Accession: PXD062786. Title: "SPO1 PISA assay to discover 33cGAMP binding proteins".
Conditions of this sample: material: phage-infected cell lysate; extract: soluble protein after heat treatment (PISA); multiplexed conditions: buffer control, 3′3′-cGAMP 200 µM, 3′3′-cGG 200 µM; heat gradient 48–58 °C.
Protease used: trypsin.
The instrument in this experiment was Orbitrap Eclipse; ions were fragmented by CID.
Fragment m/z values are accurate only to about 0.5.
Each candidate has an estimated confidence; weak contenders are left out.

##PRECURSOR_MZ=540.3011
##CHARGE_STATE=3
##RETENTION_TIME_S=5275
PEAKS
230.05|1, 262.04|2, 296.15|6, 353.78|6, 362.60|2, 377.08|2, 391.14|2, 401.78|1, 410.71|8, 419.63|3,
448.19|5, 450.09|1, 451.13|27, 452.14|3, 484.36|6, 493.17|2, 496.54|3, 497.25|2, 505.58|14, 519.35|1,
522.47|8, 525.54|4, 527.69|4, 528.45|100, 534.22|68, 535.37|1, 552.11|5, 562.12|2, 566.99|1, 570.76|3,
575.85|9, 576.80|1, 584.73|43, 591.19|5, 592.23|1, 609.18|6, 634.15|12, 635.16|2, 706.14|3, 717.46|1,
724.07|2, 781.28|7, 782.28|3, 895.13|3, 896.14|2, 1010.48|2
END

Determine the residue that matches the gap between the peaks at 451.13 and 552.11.
Peak-to-peak difference 100.98; matches threonine (T), residue mass 101.05.

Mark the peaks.
| m/z | ion |
|---|---|
| 451.13 | y1 +K[+304.2071] |
| 552.11 | y2 +T |
| 609.18 | y3 +G |
| 362.60 | y4^2 +D |
| 419.63 | y5^2 +N |
| 493.17 | y6^2 +F |
| 634.15 | b3 +[+304.2071]-SIE |
| 781.28 | b4 +F |
| 391.14 | b4^2 |
| 448.19 | b5^2 +N |
| 505.58 | b6^2 +D |
| 584.73 | b8^2 +GT |
| 591.19 | y3-18 |
| 410.71 | y5-18^2 |
| 496.54 | b6-18^2 |
| 575.85 | b8-18^2 |
| 452.14 | y1 13C |
| 592.23 | y3-18 13C |
| 635.16 | b3 13C |
| 782.28 | b4 13C |

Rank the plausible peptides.
[+304.2071]-SIEFNDGTK[+304.2071] - confident, 99%

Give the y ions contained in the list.
y1, y2, y3, y4, y5 and y6.

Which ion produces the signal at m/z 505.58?
m/z 505.58 corresponds to b6^2, i.e. the first 6 residues (SIEFND), charge 2+.